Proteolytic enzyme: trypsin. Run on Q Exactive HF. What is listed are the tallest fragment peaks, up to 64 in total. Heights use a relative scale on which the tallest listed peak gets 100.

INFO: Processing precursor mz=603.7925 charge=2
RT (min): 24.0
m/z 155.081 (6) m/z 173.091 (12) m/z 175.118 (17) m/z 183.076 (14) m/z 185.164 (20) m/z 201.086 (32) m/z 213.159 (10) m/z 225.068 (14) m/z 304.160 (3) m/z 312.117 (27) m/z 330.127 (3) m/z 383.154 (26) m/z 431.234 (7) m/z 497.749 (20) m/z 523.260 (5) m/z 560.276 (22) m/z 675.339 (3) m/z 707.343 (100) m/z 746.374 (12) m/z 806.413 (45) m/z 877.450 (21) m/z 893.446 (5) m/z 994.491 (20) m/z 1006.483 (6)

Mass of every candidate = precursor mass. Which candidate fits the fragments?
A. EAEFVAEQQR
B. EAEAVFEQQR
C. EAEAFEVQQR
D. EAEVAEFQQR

Final answer: B, EAEAVFEQQR. How many b and y ions match? 7 for A, 9 for B, 7 for C and 7 for D.

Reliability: 99%
Peak assignments: [(173.091, "a2"), (175.118, "y1"), (183.076, "b2-H2O"), (201.086, "b2"), (312.117, "b3-H2O"), (330.127, "b3"), (383.154, "b4-H2O"), (431.234, "y3"), (560.276, "y4"), (707.343, "y5"), (806.413, "y6"), (877.450, "y7"), (1006.483, "y8")]